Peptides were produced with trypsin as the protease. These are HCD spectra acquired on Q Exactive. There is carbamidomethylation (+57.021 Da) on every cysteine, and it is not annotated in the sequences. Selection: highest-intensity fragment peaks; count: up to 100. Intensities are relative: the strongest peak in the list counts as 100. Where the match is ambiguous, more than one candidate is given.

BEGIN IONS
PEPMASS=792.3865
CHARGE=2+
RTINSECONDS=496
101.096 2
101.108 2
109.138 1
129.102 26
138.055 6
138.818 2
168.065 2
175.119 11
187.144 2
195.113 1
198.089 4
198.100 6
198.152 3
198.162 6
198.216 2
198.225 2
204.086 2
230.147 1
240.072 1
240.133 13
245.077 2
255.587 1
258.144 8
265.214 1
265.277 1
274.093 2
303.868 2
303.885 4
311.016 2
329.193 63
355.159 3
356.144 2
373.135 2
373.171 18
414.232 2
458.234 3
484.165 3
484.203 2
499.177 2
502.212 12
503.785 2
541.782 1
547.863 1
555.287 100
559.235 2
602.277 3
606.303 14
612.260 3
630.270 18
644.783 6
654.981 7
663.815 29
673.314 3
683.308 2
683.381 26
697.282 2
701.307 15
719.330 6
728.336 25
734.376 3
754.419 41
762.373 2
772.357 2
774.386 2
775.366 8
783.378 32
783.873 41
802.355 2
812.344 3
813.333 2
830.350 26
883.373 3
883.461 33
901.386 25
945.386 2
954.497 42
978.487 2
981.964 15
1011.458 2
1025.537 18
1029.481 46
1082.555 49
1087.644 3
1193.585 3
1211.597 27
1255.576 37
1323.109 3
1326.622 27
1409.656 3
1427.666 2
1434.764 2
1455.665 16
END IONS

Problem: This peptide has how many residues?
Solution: Number of residues: 15.

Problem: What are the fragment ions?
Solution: 175.119 -> y_1; 329.193 -> y_3; 458.234 -> y_4; 555.287 -> y_5; 683.381 -> y_6; 754.419 -> y_7; 883.461 -> y_8; 954.497 -> y_9; 1025.537 -> y_10; 1082.555 -> y_11; 541.782 -> y_11^2; 1211.597 -> y_12; 606.303 -> y_12^2; 1326.622 -> y_13; 663.815 -> y_13^2; 1455.665 -> y_14; 728.336 -> y_14^2; 258.144 -> b_2; 373.171 -> b_3; 502.212 -> b_4; 559.235 -> b_5; 630.270 -> b_6; 701.307 -> b_7; 830.350 -> b_8; 901.386 -> b_9; 1029.481 -> b_10; 1255.576 -> b_12; 1409.656 -> b_14; 1193.585 -> y_12-H2O; 719.330 -> y_14-H2O^2; 240.133 -> b_2-H2O; 355.159 -> b_3-H2O; 356.144 -> b_3-NH3; 484.203 -> b_4-H2O; 612.260 -> b_6-H2O; 812.344 -> b_8-H2O; 883.373 -> b_9-H2O; 101.108 -> a_1; 230.147 -> a_2; 602.277 -> a_6; 673.314 -> a_7; 802.355 -> a_8; 783.378 -> precursor-H2O^2; 783.873 -> precursor-NH3^2; 245.077 -> int. ED; 373.135 -> int. DEGA

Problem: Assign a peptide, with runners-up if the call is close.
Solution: KEDEGAAEAKPEPGR
Probability: 99%
Lower-ranked matches: none close